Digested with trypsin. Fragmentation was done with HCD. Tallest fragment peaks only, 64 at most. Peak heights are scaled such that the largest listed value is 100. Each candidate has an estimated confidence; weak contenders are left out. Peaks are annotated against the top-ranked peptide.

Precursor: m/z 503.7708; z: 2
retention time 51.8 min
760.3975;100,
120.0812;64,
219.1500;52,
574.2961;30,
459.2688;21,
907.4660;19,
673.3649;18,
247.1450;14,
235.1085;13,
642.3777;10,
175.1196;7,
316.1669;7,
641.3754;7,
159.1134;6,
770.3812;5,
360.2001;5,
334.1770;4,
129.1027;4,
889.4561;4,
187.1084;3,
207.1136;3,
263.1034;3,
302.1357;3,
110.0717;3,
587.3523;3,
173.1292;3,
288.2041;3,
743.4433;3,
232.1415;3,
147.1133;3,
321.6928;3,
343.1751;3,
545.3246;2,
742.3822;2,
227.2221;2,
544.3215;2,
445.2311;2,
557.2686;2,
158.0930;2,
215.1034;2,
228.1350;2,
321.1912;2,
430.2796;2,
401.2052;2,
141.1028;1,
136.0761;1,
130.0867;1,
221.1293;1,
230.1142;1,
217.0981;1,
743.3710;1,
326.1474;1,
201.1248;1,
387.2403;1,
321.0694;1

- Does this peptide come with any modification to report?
  None to report.

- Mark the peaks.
  175.1196 y_1 +R
232.1415 y_2 +G
360.2001 y_3 +Q
459.2688 y_4 +V
574.2961 y_5 +D
673.3649 y_6 +V
760.3975 y_7 +S
907.4660 y_8 +F
247.1450 b_2 +VF
334.1770 b_3 +S
158.0930 y_1-NH3
343.1751 y_3-NH3
557.2686 y_5-NH3
742.3822 y_7-H2O
743.3710 y_7-NH3
889.4561 y_8-H2O
445.2311 y_8-H2O++
316.1669 b_3-H2O
219.1500 a_2
159.1134 internal SV-CO
187.1084 internal SV
207.1136 internal FS-CO
215.1034 internal VD
217.0981 internal FS-H2O
228.1350 internal VQ
235.1085 internal FS
302.1357 internal SVD
401.2052 internal SVDV
120.0812 imm F

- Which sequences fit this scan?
  VFSVDVQGR, probability 0.99